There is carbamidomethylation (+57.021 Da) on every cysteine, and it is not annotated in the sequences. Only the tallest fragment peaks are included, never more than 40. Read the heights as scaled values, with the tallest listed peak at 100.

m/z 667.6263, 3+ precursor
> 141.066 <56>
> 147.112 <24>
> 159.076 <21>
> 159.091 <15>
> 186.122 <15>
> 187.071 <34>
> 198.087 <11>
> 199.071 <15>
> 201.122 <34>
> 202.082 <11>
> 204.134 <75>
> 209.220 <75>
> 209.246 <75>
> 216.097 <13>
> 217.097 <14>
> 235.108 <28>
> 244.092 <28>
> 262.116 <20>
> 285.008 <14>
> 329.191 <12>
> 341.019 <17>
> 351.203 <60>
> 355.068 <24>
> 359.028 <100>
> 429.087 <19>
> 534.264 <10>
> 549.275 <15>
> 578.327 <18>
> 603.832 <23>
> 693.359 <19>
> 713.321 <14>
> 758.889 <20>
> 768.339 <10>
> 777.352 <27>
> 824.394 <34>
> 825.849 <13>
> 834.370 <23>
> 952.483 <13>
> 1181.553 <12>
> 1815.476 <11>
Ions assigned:
ion	m/z
y_1 +K	147.112
y_2 +G	204.134
y_3 +F	351.203
y_5 +NL	578.327
y_6 +D	693.359
y_7 +M	824.394
y_8 +K	952.483
y_9++ +N(+0.98)	534.264
y_10 +N	1181.553
y_13++ +ENE	777.352
y_14++ +N	834.370
b_2 +AD	187.071
b_14++	825.849
y_2-H2O	186.122
y_13-H2O++	768.339
a_2	159.076
What it could be:
- ADFNENENN(+0.98)KMDNLFGK 0.80
- ADFNENEN(+0.98)NKMDNLFGK 0.15
The fragments leave the site open.

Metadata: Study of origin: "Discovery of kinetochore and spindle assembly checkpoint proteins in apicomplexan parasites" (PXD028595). Organism(s): Plasmodium berghei anka. Conditions of this sample: strain: ANKA; extract: immunoprecipitation (on-bead digest). Instrument: Q Exactive HF.